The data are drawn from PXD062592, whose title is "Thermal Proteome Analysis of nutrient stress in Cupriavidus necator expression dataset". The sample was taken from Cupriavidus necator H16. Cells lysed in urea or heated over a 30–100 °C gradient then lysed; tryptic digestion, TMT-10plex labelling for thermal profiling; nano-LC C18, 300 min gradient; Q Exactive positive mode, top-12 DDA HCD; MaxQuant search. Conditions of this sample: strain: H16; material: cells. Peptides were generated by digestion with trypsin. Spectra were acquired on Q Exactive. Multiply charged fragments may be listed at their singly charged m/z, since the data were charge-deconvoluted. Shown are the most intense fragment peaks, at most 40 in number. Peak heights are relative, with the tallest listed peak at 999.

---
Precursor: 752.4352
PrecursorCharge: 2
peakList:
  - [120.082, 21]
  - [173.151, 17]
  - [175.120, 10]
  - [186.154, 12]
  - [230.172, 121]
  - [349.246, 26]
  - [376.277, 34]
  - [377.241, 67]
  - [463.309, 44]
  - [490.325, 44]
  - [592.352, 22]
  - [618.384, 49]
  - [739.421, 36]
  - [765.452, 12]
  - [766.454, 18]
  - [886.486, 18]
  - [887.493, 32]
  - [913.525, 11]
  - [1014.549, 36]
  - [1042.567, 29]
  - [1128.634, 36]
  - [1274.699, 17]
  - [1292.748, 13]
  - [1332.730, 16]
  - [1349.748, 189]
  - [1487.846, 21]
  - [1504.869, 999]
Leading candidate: [+229.1629]-FLQFFESK[+229.1629]
Probability: 0.99
Other candidates: -
Molecular formula: C68[13C]8H112N12[15N]2O17; Error: +1.3 ppm; Bonds covered: 7 of 7; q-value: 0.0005; Species: Cupriavidus necator; Residues the ladder does not order: none
Annotation: 120.082 is imm F | 230.172 is tag ion | 349.246 is a1 | 376.277 is y1 | 377.241 is b1 | 463.309 is y2 | 490.325 is b2 | 592.352 is y3 | 618.384 is b3 | 739.421 is y4 | 765.452 is b4 | 886.486 is y5 | 1014.549 is y6